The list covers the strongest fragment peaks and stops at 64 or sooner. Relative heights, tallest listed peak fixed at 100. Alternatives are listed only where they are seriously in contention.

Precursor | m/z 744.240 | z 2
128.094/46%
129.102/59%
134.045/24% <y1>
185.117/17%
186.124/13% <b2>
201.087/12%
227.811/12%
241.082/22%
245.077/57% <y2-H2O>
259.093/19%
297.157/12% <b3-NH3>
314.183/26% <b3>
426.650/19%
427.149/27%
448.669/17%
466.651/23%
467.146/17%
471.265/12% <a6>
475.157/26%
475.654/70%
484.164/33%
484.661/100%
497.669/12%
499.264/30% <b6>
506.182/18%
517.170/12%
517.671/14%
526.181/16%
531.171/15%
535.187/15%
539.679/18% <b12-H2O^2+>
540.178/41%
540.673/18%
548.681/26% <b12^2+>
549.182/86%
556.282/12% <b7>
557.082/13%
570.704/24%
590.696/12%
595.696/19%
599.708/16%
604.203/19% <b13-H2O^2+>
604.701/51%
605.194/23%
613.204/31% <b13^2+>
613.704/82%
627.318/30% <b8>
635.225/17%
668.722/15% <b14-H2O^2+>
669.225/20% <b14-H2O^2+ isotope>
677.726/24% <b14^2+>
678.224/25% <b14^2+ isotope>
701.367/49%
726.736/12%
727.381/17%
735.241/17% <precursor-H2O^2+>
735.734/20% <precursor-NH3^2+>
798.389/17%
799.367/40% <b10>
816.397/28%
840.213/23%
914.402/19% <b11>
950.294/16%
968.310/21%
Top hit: KGQGGAGAGDDEEED with an iron(III) ion in place of three protons (+52.911 Da) (unlocalised) (confidence 90%)
Observed mass: 1486.465 Da

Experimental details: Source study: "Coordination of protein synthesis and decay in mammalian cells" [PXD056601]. In terms of species, the sample is from Mus musculus. FASP digestion (TCEP reduction, iodoacetamide alkylation, trypsin/LysC), C18 StageTip desalting; nanoLC on 50 cm C18 column, 150 min gradient, Orbitrap Exploris 480, data-dependent HCD acquisition, label-free quantification. The sample was digested using trypsin. Acquisition: HCD on Orbitrap Exploris 480.